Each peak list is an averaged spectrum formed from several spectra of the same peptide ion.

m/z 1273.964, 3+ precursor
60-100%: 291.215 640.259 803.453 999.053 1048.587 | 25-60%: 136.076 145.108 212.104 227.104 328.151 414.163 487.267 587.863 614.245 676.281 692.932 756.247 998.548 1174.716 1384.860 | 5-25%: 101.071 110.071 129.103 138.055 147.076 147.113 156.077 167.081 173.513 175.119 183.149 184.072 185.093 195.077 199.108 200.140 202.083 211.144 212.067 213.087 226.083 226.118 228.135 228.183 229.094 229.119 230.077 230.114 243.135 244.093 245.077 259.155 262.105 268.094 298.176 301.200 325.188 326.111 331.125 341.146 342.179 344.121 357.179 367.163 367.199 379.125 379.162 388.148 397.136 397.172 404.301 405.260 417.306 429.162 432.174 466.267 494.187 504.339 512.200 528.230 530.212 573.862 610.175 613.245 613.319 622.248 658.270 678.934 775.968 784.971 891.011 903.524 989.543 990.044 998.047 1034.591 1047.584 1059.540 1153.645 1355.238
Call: [iTRAQ4plex]-K[iTRAQ4plex]SPSDVK[iTRAQ4plex]PLPSPDTDVPLSSVEIENPETS[Phospho]DQ
Confidence in the match: likely
Close rivals: [iTRAQ4plex]-K[iTRAQ4plex]SPSDVK[iTRAQ4plex]PLPSPDTDVPLSSVEIENPET[Phospho]SDQ, long shot
Fragment annotation (first sequence): {"999.053": "b15^2+", "1048.587": "b16^2+", "803.453": "b5", "756.247": "y6", "587.863": "b7^2+", "1174.716": "b7", "692.932": "b9^2+", "1384.860": "b9", "328.151": "PET internal", "145.108": "whole tag", "891.011": "b13^2+", "244.093": "y2-18", "613.319": "PLSSVE internal", "432.174": "y4-98", "658.270": "y6-98", "341.146": "ENP internal", "990.044": "b15-18^2+", "775.968": "b11-18^2+", "147.076": "y1", "429.162": "PDTD internal", "1153.645": "b18^2+", "613.245": "PSPDTD internal", "784.971": "b11^2+", "298.176": "LPS internal", "331.125": "y3-98", "504.339": "b2", "610.175": "PETS[Phospho]D internal", "397.172": "PSPD internal", "262.105": "y2", "301.200": "b3^2+", "245.077": "y2-17", "528.230": "PDTDV internal", "417.306": "b1", "101.071": "imm Q", "357.179": "IEN internal"}

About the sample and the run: The analysed material came from Plasmodium falciparum. Which fragmentation method? HCD.